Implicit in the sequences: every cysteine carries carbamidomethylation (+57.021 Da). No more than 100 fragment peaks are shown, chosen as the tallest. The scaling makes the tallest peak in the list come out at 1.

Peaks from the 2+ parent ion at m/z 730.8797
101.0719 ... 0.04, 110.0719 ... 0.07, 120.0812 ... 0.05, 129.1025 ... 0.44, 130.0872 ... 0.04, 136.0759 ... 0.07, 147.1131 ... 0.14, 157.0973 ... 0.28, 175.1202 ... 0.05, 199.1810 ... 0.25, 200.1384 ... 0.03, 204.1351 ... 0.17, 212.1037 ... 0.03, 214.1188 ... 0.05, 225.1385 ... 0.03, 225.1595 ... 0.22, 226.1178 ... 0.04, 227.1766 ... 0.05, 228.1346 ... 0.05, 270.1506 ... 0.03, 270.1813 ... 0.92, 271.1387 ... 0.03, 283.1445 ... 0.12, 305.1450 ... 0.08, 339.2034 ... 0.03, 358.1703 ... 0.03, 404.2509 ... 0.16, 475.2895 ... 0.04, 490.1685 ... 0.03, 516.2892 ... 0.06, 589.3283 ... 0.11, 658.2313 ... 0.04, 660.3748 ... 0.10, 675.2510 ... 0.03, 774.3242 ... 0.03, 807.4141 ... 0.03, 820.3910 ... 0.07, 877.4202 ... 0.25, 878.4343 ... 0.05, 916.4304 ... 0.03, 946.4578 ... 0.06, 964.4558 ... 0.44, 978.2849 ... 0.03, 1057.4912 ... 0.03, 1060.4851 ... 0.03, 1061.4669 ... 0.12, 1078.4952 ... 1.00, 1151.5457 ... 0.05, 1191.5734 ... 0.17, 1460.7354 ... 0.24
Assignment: GVLINSGCANAVTGK - firm, 99%
Elemental formula: C60H105N19O21S
Explained intensity: 75%
Bond coverage: 12 of 14
Observed mass: 1459.745 Da
Stretches of unproven order: G1-V2, V12-T13
Peak assignments: y1 (147.1131), y2 (204.1351), y4 (404.2509), y5 (475.2895), y6 (589.3283), y7 (660.3748), y8 (820.3910), y9 (877.4202), y10 (964.4558), y11 (1078.4952), y12 (1191.5734), b2 (157.0973), b3 (270.1813), b11 (1057.4912), y1-17 (130.0872), y10-18 (946.4578), y11-18 (1060.4851), y11-17 (1061.4669), a2 (129.1025), internal-LI-28 (199.1810), internal-IN-28 (200.1384), internal-LI (227.1766), internal-IN (228.1346)

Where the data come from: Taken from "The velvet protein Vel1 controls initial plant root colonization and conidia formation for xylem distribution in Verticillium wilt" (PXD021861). The specimen is from Verticillium dahliae JR2. Conditions of this sample: strain: JR2; material: mycelium; medium: potato dextrose medium; time: 72 h growth; extract: GFP-Trap affinity pull-down. Enzyme used for proteolysis: trypsin. The mass spectrometer used for acquisition was Q Exactive HF. Fragments with a clear isotope pattern were recalculated as singly charged ions.